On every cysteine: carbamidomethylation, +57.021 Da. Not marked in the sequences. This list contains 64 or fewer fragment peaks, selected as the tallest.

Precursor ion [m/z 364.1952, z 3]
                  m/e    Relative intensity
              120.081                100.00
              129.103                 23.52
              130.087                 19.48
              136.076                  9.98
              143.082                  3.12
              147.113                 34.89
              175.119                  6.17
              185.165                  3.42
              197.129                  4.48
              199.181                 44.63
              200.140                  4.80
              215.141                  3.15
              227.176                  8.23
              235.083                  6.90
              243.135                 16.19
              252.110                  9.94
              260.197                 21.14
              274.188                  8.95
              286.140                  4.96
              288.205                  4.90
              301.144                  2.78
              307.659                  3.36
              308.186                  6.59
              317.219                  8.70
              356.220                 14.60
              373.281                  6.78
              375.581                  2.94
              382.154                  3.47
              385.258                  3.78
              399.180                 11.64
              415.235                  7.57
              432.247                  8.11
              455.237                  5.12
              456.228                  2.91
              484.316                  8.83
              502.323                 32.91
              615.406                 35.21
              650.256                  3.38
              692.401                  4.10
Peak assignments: y1 +K = 147.113 | y2 +L = 260.197 | y3 +G = 317.219 | y4 +D = 432.247 | y6 +FL = 692.401 | y7^2+ +H = 415.235 | b3 +FNH = 399.180 | y1-18 = 129.103 | y1-17 = 130.087 | b3-17 = 382.154 | internal NH = 252.110 | internal LDG = 286.140 | immonium F = 120.081
What it could be:
1. FNHFLDGLK [0.99]
Mods: none
Molecular formula: C52H75N13O13
Calculated mass: 1089.5607 Da
Matched intensity: 50%
Bond coverage: 6 of 8
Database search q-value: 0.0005
Measured neutral mass: 1089.564 Da

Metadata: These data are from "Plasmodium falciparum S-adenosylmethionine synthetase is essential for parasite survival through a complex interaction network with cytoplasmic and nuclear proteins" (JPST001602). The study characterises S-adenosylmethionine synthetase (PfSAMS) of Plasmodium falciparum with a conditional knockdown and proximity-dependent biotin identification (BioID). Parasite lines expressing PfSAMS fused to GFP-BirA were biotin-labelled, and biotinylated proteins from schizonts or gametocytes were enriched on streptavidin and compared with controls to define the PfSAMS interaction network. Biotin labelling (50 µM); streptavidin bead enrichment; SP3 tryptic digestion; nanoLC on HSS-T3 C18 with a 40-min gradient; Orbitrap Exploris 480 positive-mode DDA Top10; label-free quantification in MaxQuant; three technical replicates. Conditions of this sample: organism: Plasmodium falciparum; strain: NF54; extract: streptavidin pull-down of biotinylated proteins; method: nanoLC-MS/MS Orbitrap Exploris 480 DDA positive mode. The proteins had been digested by trypsin. The peptide ions were fragmented by HCD.